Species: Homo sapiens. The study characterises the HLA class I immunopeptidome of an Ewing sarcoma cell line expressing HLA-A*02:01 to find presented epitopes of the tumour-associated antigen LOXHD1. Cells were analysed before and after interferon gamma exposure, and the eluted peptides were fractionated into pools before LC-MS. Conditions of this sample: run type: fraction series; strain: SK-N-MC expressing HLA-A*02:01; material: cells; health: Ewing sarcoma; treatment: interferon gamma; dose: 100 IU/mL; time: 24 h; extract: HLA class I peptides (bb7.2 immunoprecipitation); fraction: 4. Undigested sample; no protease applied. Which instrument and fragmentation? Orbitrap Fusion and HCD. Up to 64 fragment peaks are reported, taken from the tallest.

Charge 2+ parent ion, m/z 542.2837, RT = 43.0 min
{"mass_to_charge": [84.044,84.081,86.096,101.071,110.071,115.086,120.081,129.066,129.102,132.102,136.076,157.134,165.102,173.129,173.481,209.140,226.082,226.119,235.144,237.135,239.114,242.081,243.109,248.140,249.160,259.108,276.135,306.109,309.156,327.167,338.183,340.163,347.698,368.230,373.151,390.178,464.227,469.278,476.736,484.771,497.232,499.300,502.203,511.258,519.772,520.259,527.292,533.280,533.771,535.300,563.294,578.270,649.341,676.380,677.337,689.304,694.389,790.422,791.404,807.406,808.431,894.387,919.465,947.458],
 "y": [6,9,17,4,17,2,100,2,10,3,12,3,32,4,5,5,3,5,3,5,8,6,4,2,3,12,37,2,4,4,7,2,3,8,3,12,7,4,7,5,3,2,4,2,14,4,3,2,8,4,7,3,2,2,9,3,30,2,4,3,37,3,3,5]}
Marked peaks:
* 84.044 = Q-NH3 immonium
* 86.096 = L/I immonium
* 101.071 = Q immonium
* 110.071 = H immonium
* 120.081 = F immonium
* 132.102 = y1
* 209.140 = int(HV-CO)
* 226.119 = int(PQ)
* 235.144 = y4²⁺
* 237.135 = int(HV)
* 239.114 = int(TH)
* 243.109 = int(QN)
* 248.140 = a2
* 259.108 = b2-NH3
* 276.135 = b2
* 309.156 = int(PQT-H2O)
* 327.167 = int(PQT)
* 338.183 = int(THV)
* 340.163 = int(QNP)
* 347.698 = y6²⁺
* 368.230 = y3
* 373.151 = b3-NH3
* 390.178 = b3
* 464.227 = int(PQTH)
* 469.278 = y4
* 476.736 = b8²⁺
* 533.280 = parent-H2O²⁺
* 533.771 = parent-NH3²⁺
* 563.294 = int(PQTHV)
* 676.380 = y6-H2O
* 694.389 = y6
* 790.422 = y7-H2O
* 791.404 = y7-NH3
* 808.431 = y7
* 919.465 = y8-NH3
Proposed peptides: {"FQNPQTHVI": "confident, 99%"}
Modified residues: none; Formula: C49H74N14O14; Calculated mass: 1082.5509 Da; Mass error: +1.8 ppm; Share of listed intensity explained: 71%; Bonds covered: 5 of 8; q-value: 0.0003; Protein: Cytochrome b-c1 complex subunit 2, mitochondrial (UQCRC2, P22695); Protein positions: 166-174; Observed mass: 1082.553 Da; Order not shown by the fragments: F1-Q2, P4-Q5, H7-V8